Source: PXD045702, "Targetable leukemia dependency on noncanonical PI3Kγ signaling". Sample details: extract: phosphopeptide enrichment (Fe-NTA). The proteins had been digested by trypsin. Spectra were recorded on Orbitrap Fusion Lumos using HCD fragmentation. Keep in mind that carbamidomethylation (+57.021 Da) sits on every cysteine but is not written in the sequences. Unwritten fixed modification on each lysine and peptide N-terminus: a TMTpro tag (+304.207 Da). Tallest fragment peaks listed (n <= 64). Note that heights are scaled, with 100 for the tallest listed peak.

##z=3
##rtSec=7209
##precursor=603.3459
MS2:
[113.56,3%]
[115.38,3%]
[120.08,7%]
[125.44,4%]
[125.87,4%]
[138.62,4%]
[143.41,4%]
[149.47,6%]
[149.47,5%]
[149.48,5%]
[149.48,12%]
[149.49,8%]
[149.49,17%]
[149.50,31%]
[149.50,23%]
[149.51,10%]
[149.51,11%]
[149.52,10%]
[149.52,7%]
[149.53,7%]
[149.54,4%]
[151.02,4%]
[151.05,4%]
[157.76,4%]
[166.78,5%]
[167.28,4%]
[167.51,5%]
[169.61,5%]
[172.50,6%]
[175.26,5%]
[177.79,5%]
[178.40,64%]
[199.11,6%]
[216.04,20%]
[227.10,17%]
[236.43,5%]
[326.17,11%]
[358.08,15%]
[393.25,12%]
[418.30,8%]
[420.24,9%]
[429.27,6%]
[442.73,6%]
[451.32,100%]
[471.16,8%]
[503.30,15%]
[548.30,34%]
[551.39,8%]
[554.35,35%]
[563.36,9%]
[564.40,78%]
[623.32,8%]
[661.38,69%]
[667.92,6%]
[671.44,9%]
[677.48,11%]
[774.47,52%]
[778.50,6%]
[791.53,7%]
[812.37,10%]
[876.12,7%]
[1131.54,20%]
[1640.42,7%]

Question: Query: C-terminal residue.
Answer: Lysine, K.

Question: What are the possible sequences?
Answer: DQLIY(ph)NLLK (99%)

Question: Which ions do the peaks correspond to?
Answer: 216.04 [Imm-Y(ph)], 358.08 [internal-Y(ph)N], 420.24 [b1], 451.32 [y1], 471.16 [internal-IY(ph)N], 548.30 [b2], 564.40 [y2], 661.38 [b3], 677.48 [y3], 774.47 [b4], 791.53 [y4], 1131.54 [b6]

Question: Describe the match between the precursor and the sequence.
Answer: With a calculated m/z of 603.3453, the error comes to +0.9 ppm.

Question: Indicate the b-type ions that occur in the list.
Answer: b1, b2, b3, b4 and b6.

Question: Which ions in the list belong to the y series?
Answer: y1, y2, y3 and y4.

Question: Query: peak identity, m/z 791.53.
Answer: m/z: 791.53 | Ion: y4 | Description: the last 4 residues (NLLK), charge 1+